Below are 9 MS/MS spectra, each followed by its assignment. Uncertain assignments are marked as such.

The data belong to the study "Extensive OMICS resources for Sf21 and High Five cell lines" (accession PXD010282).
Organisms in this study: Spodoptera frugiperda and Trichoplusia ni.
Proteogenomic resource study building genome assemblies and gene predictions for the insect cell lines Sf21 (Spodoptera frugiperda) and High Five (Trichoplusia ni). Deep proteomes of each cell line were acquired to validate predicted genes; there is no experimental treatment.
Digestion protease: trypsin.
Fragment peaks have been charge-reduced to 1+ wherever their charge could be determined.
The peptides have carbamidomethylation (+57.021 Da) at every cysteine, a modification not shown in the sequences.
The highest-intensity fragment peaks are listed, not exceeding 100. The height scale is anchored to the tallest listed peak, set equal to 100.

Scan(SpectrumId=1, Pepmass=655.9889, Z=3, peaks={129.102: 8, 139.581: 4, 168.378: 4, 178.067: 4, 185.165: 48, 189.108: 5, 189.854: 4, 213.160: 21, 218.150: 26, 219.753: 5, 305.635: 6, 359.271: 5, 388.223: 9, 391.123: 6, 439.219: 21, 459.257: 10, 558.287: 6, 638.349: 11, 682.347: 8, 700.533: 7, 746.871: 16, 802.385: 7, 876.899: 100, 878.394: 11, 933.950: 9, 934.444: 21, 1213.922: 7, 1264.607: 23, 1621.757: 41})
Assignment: VIMEEVGPHRDQDAGPSK isolated at M+1
Assignment confidence: highly likely
Bonds covered: 7 of 17; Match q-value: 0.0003; Protein: Acyl-CoA:lysophosphatidylglycerol acyltransferase 1-like (LOC113496159, A0A7E5VRV4)
Annotation: 388.223: y4; 459.257: y5; 1264.607: y12; 682.347: y13 2+; 746.871: y14 2+; 1621.757: y15; 876.899: y16 2+; 213.160: b2; 129.102: y1-H2O; 802.385: y15-H2O 2+; 185.165: a2

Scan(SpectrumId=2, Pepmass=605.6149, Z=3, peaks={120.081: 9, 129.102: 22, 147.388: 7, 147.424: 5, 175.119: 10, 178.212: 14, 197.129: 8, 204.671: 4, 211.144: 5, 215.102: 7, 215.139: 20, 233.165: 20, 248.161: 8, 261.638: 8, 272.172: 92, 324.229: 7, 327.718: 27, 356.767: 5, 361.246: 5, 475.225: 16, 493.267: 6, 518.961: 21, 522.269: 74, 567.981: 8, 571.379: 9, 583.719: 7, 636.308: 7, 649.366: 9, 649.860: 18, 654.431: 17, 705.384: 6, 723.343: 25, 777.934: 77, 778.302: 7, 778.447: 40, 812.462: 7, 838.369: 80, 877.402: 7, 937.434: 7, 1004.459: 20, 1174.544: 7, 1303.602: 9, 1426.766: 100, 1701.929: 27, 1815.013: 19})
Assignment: IDVM[Oxidation]SSEVVDSNPYSR isolated at M+1
Assignment confidence: highly likely
Bonds covered: 7 of 15; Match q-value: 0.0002
Annotation: 175.119: y1; 522.269: y4; 261.638: y4 2+; 636.308: y5; 723.343: y6; 838.369: y7; 937.434: y8; 475.225: b4; 877.402: b8

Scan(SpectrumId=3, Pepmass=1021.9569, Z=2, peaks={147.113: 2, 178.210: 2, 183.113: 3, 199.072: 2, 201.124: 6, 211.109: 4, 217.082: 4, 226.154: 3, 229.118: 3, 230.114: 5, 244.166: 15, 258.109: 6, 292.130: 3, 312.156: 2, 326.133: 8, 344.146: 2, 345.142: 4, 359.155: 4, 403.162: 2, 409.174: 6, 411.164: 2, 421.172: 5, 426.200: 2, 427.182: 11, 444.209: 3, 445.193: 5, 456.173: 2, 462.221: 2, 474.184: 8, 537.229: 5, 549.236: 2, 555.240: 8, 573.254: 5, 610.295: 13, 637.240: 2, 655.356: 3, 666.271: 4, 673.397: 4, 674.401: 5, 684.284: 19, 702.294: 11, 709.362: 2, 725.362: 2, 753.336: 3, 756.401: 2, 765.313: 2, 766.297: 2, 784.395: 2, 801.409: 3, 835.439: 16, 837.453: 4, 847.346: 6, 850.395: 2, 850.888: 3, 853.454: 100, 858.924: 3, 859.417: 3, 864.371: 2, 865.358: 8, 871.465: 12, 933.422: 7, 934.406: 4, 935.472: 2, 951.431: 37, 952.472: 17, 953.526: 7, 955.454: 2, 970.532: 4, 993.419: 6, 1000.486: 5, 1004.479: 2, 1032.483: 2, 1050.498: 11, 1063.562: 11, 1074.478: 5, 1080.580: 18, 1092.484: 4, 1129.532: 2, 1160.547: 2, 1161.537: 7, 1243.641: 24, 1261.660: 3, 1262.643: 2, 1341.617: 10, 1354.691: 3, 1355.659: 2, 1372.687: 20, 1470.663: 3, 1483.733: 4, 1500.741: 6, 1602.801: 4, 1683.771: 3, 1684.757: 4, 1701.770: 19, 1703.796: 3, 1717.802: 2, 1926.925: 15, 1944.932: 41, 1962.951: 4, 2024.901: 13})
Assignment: EVDTQEYQVPTGRES[Phospho]PK
Assignment confidence: almost certain
Bonds covered: 12 of 16; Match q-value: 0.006; Protein: Extended synaptotagmin-2-A isoform X1 (LOC113492714, A0A7E5VCV0)
Annotation: 147.113: y1; 244.166: y2; 411.164: y3; 753.336: y6; 951.431: y8; 1050.498: y9; 1341.617: y11; 1470.663: y12; 850.395: y14 2+; 229.118: b2; 344.146: b3; 445.193: b4; 573.254: b5; 702.294: b6; 865.358: b7; 993.419: b8; 1092.484: b9; 226.154: y2-H2O; 655.356: y6-H3PO4; 756.401: y7-H3PO4; 853.454: y8-H3PO4; 933.422: y8-H2O; 934.406: y8-NH3; 1032.483: y9-H2O; 1080.580: y10-H3PO4; 1160.547: y10-H2O; 1161.537: y10-NH3; 1243.641: y11-H3PO4; 1372.687: y12-H3PO4; 1500.741: y13-H3PO4; 211.109: b2-H2O; 326.133: b3-H2O; 427.182: b4-H2O; 555.240: b5-H2O; 684.284: b6-H2O; 847.346: b7-H2O; 1074.478: b9-H2O; 1701.770: b15-H3PO4; 201.124: a2; 199.072: internal DT-H2O; 217.082: internal DT; 230.114: internal TQ; 258.109: internal QE; 292.130: internal YQ; 345.142: internal DTQ; 359.155: internal TQE; 403.162: internal QEY-H2O; 421.172: internal QEY; 444.209: internal VDTQ; 474.184: internal DTQE

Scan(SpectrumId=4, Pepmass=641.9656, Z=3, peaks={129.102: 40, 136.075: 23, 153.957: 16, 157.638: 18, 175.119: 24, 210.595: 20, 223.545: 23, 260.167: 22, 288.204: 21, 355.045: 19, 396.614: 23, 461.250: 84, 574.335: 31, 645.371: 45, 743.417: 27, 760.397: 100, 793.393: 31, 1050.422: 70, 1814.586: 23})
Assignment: NADKDNYGGDIDAIANTR isolated at M+1
Assignment confidence: highly likely
Bonds covered: 6 of 17; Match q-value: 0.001; Protein: Puff-specific protein Bx42 (LOC113507589, A0A7E5X0L7)
Annotation: 175.119: y1; 461.250: y4; 574.335: y5; 645.371: y6; 760.397: y7; 1050.422: b10; 136.075: imm Y

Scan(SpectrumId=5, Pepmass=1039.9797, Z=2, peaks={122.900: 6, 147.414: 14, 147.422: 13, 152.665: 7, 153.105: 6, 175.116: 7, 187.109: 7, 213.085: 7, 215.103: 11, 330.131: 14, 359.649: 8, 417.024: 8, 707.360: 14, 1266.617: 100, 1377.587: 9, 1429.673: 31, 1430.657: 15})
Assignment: DVDVGYYPYLADVNTMSR isolated at M+1
Assignment confidence: highly likely
Bonds covered: 6 of 17; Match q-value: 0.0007; Protein: Anaphase-promoting complex subunit 1 (LOC113503926, A0A7E5WM81)
Annotation: 175.116: y1; 707.360: y6; 1266.617: y11; 1429.673: y12; 215.103: b2; 330.131: b3; 187.109: a2

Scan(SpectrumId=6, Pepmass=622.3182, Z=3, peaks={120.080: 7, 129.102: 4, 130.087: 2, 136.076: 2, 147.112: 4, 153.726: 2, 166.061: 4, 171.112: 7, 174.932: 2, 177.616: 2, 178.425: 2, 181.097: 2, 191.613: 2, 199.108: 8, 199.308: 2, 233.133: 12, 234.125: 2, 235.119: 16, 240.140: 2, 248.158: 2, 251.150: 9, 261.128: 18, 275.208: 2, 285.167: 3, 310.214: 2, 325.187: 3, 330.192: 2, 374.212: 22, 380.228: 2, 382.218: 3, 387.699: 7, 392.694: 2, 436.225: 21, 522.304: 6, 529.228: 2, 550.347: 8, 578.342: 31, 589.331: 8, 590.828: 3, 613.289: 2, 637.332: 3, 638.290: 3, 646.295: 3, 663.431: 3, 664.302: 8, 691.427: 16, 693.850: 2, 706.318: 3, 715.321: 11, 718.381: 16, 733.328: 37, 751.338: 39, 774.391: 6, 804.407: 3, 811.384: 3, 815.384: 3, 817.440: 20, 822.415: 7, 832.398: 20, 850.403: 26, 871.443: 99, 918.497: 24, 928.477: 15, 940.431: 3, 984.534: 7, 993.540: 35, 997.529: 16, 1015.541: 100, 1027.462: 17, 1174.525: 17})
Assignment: HPLNSDSVPTVENNLTK
Assignment confidence: almost certain
Bonds covered: 10 of 16; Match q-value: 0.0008; Protein: PDZ and LIM domain protein Zasp isoform X4 (LOC113495458, A0A7E5VNX1)
Annotation: 147.112: y1; 248.158: y2; 589.331: y5; 718.381: y6; 817.440: y7; 918.497: y8; 1015.541: y9; 235.119: b2; 664.302: b6; 751.338: b7; 850.403: b8; 129.102: y1-H2O; 130.087: y1-NH3; 997.529: y9-H2O; 693.850: y13-NH3 2+; 330.192: b3-H2O; 646.295: b6-H2O; 733.328: b7-H2O; 832.398: b8-H2O; 822.415: a8; 171.112: internal PT-CO; 181.097: internal PT-H2O; 199.108: internal PT; 325.187: internal PLN

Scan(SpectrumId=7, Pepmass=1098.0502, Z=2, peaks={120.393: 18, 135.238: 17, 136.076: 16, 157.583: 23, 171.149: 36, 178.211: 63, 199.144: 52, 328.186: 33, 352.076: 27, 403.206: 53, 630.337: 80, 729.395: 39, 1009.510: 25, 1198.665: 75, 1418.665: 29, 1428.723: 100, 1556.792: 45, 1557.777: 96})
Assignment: VVEFYGATEGNANIVNINNR isolated at M+1
Assignment confidence: highly likely
Bonds covered: 7 of 19; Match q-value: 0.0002; Protein: Very long-chain fatty acid transport protein (LOC113501233, A0A7E5WBP1)
Annotation: 403.206: y3; 630.337: y5; 729.395: y6; 1428.723: y13; 1556.792: y15; 199.144: b2; 328.186: b3; 171.149: a2; 136.076: imm Y

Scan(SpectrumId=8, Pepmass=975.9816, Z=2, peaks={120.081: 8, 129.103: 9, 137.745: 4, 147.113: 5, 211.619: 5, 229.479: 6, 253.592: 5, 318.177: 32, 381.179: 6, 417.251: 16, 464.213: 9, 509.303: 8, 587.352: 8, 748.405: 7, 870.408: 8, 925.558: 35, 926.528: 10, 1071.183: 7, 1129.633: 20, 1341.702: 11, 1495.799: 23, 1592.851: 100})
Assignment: GEN[Deamidated]GPPGPDGFPGLAGIVGNK
Assignment confidence: highly likely
Bonds covered: 9 of 20; Protein: Collagen alpha-1(IV) chain (LOC113501211, A0A7E5WD26)
Annotation: 147.113: y1; 318.177: y3; 417.251: y4; 587.352: y6; 925.558: y10; 1129.633: y12; 1341.702: y14; 1495.799: y16; 748.405: y16 2+; 1592.851: y17; 129.103: y1-H2O; 464.213: internal PPGPD; 120.081: imm F

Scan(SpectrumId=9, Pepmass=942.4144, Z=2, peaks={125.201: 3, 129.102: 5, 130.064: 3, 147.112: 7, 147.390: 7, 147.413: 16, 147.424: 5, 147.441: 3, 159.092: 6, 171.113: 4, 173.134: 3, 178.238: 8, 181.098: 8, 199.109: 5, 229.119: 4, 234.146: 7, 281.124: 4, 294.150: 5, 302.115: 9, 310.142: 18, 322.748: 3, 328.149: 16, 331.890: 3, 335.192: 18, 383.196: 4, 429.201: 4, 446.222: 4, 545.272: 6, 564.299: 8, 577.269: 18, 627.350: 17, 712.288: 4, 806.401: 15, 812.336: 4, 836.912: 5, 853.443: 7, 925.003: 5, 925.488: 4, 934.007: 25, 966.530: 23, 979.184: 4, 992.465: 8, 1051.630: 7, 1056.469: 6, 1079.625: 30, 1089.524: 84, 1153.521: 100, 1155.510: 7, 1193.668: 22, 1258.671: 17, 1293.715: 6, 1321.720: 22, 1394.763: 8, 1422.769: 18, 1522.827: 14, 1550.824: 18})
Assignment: WDTPTEPPFSTNSEM[Oxidation]K isolated at M+1
Assignment confidence: more likely than not
Annotation: 147.112: y1; 294.150: y2; 812.336: y7; 1056.469: y9; 1153.521: y10; 577.269: y10 2+; 302.115: b2; 129.102: y1-H2O; 446.222: y4-CH4SO; 992.465: y9-CH4SO; 1089.524: y10-CH4SO; 712.288: b6-H2O; 310.142: internal PTE-H2O; 328.149: internal PTE; 429.201: internal TPTE; 159.092: imm W